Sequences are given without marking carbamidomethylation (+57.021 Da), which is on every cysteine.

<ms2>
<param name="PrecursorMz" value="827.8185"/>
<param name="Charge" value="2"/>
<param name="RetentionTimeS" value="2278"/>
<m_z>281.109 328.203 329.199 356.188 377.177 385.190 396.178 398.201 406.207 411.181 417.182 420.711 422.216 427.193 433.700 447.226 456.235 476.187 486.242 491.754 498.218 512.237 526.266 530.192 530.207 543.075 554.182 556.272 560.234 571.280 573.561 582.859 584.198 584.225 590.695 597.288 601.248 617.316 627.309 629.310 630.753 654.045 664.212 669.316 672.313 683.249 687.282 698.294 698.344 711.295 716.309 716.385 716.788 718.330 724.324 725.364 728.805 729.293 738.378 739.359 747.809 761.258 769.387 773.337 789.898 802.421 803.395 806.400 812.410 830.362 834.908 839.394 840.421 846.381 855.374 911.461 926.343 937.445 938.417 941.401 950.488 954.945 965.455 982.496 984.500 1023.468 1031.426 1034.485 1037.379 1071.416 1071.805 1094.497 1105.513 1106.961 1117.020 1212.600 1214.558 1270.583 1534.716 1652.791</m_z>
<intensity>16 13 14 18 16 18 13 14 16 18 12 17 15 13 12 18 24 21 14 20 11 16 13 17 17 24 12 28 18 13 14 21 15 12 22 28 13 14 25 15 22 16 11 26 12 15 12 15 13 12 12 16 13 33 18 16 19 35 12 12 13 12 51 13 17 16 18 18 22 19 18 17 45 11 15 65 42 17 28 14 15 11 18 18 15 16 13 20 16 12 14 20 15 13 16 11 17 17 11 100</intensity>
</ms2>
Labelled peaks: 281.109 is y2, 584.198 is y5, 711.295 is b10-H2O, 729.293 is b10, 926.343 is y9, 1071.416 is b14
Potential peptides:
1) GGGAPAGGGM(+15.99)PGGMGDMDF | tentative, 60%
2) anything else | tentative, 40%
Neutral mass: 1653.622 Da

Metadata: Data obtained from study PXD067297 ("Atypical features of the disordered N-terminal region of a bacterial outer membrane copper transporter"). Species sampled: Caulobacter vibrioides NA1000. Experimental condition: strain: NA1000; medium: PYE. Protein cleavage by trypsin. Instrument for these spectra: timsTOF Pro.